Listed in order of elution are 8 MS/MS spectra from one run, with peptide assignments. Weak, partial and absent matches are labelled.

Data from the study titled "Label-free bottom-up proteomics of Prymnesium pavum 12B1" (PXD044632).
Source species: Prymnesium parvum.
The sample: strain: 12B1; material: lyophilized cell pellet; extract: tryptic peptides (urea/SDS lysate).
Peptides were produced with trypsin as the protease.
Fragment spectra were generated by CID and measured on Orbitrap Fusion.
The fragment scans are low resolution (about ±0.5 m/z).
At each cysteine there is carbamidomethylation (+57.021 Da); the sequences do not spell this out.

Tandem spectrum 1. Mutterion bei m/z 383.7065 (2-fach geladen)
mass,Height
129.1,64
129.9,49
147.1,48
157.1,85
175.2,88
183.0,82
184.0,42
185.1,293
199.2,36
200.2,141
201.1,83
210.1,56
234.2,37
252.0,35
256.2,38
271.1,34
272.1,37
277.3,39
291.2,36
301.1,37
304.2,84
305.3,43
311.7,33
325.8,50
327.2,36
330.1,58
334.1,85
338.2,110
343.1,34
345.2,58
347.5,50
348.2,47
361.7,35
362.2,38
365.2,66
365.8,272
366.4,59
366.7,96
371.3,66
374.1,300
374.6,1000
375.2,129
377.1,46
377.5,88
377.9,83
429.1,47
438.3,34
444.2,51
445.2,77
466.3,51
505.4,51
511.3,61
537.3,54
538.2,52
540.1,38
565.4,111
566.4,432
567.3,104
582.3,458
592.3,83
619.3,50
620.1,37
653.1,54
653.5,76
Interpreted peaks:
- 147.1: y_1
- 291.2: y_3
- 348.2: y_4
- 511.3: y_5
- 582.3: y_6
- 185.1: b_2
- 129.1: y_1-H2O
- 565.4: y_6-NH3
- 157.1: a_2
- 374.6: precursor-H2O²⁺
Likeliest peptide: IAAYGSGK [high, 90%]
Intensity explained: 35%
Cleavages seen: 5 of 7
Order not shown by the fragments: I1-A2, S6-G7

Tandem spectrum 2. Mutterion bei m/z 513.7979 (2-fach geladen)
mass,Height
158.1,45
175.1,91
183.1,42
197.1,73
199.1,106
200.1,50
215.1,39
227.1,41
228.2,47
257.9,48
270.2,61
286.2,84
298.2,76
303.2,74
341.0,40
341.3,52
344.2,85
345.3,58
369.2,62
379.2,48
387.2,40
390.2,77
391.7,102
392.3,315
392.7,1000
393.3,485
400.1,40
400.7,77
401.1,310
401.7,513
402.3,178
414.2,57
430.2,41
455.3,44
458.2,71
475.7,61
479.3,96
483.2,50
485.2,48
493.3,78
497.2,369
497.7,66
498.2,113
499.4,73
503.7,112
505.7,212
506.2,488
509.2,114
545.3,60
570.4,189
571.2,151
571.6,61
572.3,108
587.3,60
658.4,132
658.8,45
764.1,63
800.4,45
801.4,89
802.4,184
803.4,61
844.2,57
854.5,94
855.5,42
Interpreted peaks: no assignments
Likeliest peptide: unidentified

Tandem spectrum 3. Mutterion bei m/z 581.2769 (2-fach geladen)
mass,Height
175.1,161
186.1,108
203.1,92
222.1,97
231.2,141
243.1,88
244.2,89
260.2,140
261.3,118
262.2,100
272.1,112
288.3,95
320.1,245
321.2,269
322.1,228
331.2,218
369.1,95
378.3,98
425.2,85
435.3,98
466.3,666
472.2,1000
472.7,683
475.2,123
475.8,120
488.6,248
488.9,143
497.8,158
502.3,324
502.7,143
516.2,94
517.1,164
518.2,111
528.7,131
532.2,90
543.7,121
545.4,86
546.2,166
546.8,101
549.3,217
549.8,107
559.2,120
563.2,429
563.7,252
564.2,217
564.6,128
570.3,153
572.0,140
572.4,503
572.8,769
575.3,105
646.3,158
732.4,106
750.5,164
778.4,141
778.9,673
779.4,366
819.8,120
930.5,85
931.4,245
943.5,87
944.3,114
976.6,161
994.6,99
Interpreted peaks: no assignments
Likeliest peptide: no peptide assigned

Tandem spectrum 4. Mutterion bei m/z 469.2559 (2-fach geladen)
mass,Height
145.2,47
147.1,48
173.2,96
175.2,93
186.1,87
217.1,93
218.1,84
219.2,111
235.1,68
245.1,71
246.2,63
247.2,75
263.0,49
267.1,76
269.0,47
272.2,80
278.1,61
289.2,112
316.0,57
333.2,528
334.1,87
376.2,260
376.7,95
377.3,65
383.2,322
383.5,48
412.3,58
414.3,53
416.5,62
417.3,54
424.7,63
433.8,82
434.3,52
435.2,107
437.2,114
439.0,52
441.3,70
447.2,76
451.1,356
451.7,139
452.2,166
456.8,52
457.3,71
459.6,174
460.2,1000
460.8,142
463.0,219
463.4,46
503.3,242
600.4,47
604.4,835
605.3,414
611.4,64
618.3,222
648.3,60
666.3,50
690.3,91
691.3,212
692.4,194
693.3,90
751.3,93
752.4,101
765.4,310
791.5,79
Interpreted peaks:
- 175.2: y_1
- 246.2: y_2
- 333.2: y_3
- 503.3: y_5
- 604.4: y_6
- 235.1: b_2
- 334.1: b_3
- 435.2: b_4
- 414.3: y_4-H2O
- 217.1: b_2-H2O
- 460.2: precursor-H2O²⁺
Likeliest peptide: SFVTAVSAR [very high, 98%]
Intensity explained: 35%
Cleavages seen: 6 of 8
Order not shown by the fragments: S1-F2, A5-V6

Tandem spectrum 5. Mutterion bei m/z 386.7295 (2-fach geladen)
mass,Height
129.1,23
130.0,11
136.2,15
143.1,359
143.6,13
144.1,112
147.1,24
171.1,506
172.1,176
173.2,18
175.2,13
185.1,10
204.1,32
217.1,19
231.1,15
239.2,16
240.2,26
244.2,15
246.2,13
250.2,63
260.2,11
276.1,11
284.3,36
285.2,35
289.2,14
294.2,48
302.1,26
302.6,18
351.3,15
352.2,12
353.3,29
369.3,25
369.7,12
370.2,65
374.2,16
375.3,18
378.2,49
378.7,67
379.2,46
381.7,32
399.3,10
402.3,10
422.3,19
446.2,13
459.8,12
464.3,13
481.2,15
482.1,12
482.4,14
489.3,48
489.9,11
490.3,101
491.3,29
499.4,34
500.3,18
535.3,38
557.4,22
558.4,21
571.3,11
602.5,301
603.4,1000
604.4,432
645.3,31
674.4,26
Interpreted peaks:
- 147.1: y_1
- 204.1: y_2
- 489.3: y_5
- 602.5: y_6
- 171.1: b_2
- 284.3: b_3
- 129.1: y_1-H2O
- 143.1: a_2
Likeliest peptide: AVIDGIGK [low, 55%] or VALDNLK [very low, 25%]
The fragments do not clearly separate these candidates.

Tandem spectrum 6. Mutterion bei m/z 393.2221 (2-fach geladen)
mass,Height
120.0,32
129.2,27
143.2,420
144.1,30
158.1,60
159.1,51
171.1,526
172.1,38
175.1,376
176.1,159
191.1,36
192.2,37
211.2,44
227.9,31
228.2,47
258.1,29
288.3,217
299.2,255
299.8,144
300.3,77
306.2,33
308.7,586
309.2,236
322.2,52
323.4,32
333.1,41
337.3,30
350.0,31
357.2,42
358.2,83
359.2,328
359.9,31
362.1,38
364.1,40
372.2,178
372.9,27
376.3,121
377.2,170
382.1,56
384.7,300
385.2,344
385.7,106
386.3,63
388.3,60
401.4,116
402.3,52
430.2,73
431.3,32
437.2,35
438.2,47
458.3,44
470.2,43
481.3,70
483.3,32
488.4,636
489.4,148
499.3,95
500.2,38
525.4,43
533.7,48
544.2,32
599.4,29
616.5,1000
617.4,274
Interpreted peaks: no assignments
Likeliest peptide: no peptide assigned

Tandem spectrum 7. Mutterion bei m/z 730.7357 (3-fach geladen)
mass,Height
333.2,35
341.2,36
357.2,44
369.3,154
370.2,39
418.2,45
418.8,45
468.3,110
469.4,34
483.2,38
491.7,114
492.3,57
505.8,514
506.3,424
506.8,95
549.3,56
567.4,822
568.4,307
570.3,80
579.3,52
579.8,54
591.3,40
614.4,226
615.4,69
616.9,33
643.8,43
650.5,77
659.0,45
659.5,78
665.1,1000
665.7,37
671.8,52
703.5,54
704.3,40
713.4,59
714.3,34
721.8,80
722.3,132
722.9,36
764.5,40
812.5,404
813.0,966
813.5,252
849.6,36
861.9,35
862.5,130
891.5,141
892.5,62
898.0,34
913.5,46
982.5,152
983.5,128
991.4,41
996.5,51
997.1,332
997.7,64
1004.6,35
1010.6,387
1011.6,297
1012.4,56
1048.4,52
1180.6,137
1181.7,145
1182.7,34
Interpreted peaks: no assignments
Likeliest peptide: no reliable match

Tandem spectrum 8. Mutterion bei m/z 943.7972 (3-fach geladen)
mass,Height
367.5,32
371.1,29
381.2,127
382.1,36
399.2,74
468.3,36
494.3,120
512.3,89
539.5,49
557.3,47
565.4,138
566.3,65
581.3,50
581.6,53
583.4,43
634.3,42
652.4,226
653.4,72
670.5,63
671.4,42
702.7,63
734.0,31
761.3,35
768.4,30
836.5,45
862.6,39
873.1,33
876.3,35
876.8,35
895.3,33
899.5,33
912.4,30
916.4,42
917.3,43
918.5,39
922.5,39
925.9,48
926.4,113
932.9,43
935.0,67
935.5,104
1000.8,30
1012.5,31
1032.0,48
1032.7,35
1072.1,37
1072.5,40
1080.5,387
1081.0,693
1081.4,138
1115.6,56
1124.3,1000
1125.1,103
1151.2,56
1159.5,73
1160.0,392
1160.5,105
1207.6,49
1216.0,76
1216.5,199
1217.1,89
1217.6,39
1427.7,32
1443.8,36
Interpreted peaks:
- 761.3: y_13²⁺
- 926.4: y_16²⁺
- 1032.0: y_18²⁺
- 1081.0: y_19²⁺
- 1124.3: y_20²⁺
- 1160.0: y_21²⁺
- 1216.5: y_22²⁺
- 399.2: b_4
- 512.3: b_5
- 583.4: b_6
- 670.5: b_7
- 381.2: b_4-H2O
- 494.3: b_5-H2O
- 565.4: b_6-H2O
- 652.4: b_7-H2O
- 382.1: b_4-H2O iso1
- 566.3: b_6-H2O iso1
- 653.4: b_7-H2O iso1
Likeliest peptide: LATILASPPDVDDDRQNFNADALETK [high, 90%]
Intensity explained: 57%
Cleavages seen: 7 of 25
Order not shown by the fragments: L1-I4, P9-D10, V11-D13, D14-K26